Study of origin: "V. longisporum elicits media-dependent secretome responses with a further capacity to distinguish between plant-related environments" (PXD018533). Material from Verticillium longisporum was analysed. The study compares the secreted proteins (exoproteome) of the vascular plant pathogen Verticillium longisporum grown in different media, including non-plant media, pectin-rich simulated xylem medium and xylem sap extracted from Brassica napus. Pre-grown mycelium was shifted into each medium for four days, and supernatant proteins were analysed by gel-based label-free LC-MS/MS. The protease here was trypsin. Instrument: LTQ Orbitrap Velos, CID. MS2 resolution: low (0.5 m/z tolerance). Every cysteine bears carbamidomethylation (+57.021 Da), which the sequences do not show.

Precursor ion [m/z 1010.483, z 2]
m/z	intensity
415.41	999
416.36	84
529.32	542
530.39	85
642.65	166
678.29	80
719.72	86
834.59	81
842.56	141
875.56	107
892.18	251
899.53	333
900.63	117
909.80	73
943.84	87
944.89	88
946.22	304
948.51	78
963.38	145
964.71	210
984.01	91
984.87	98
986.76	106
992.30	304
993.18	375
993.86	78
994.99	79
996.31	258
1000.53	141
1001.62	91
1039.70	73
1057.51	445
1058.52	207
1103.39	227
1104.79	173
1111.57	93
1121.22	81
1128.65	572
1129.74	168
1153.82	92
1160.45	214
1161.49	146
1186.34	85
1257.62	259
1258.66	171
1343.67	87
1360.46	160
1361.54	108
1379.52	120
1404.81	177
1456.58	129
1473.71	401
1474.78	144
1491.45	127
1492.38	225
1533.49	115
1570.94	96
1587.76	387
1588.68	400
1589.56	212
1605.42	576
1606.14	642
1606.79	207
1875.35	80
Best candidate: WWNEFEAGTGSILNPGNK
Assignment confidence: high
Also possible: none
Theoretical neutral mass: 2018.9486 Da | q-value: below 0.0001
What each peak is:
415.41: y4
1128.65: y12
529.32: y5
1057.51: y11
1473.71: b13-H2O
1588.68: b14-H2O isotope
1587.76: b14-H2O
899.53: y9
1257.62: y13
892.18: b6
1103.39: b9-H2O
1160.45: b10-H2O
1058.52: y11 isotope
1404.81: y14
1258.66: y13 isotope
1129.74: y12 isotope
963.38: b7
842.56: y8
1000.53: y10
900.63: y9 isotope
875.56: b6-NH3
1111.57: y12-NH3
530.39: y5 isotope
416.36: y4 isotope
1039.70: y11-H2O